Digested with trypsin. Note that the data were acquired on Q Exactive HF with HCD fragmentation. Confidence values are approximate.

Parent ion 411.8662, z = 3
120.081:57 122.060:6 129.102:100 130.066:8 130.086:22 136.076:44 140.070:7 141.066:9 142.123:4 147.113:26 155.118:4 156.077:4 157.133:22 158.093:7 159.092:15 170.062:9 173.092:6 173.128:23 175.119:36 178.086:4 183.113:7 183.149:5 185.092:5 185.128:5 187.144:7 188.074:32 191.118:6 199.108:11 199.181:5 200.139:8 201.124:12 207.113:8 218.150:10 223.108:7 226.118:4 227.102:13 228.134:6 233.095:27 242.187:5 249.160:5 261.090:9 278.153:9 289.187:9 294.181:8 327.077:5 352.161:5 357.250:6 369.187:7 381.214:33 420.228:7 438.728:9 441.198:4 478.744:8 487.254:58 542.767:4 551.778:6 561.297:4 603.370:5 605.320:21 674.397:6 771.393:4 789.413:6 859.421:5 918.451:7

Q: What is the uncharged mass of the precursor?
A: That works out to 1232.577 Da: (m/z − 1.00728) × 3.

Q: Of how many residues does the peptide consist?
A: The peptide is 9 residues long.

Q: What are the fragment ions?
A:
mz,ion
175.119,y1 +R
605.320,y4 +PFW
381.214,y5^2+ +R
438.728,y6^2+ +D
487.254,y7^2+ +P
551.778,y8^2+ +E
261.090,b2 +ME
158.093,y1-NH3
859.421,y6-NH3
478.744,y7-NH3^2+
542.767,y8-H2O^2+
233.095,a2
369.187,int(PDR)
120.081,imm(F)
159.092,imm(W)

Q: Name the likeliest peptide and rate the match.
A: MEPDRPFWR
Conf.: high, 99%